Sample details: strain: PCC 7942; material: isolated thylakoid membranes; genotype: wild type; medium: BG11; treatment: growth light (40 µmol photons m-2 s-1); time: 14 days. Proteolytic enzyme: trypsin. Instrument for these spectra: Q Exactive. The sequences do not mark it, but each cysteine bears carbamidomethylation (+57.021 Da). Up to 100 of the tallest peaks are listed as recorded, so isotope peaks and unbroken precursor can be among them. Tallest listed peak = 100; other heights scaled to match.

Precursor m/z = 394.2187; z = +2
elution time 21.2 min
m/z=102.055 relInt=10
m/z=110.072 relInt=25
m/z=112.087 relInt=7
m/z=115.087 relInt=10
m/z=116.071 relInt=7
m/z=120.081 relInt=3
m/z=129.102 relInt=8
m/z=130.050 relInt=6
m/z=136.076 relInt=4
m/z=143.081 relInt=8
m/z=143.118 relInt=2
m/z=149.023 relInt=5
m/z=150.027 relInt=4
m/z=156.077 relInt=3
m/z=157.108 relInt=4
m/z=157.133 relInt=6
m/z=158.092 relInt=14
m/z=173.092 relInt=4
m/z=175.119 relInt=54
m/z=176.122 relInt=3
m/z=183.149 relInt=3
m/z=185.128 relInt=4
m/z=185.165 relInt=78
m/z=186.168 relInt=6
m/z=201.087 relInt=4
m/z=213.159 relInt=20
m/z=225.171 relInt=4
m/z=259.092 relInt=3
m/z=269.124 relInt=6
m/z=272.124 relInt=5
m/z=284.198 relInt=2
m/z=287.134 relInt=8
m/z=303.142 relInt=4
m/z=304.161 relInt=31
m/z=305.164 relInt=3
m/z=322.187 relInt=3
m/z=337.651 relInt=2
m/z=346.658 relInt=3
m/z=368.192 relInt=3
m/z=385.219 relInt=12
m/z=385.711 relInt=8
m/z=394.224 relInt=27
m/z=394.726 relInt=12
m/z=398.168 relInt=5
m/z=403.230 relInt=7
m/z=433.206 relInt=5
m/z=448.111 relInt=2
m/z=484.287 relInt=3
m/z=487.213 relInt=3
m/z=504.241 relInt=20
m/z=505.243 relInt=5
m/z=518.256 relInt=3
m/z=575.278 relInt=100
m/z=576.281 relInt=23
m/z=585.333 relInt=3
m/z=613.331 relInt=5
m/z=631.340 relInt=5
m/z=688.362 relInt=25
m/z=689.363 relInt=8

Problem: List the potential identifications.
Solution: VLAAEER (0.99)

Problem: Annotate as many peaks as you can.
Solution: Imm-E (102.055) | Imm-R-NH3 (112.087) | AA-CO internal (115.087) | AA internal (143.081) | y1-H2O (157.108) | LA-CO internal (157.133) | y1-NH3 (158.092) | AE-CO internal (173.092) | y1 (175.119) | y1 M+1 (176.122) | LA internal (185.128) | a2 (185.165) | a2 M+1 (186.168) | AE internal (201.087) | b2 (213.159) | EE internal (259.092) | AAE internal (272.124) | b3 (284.198) | y2-NH3 (287.134) | y2 (304.161) | y2 M+1 (305.164) | y3 (433.206) | y4-NH3 (487.213) | y4 (504.241) | y4 M+1 (505.243) | y5 (575.278) | y5 M+1 (576.281) | y6 (688.362) | y6 M+1 (689.363)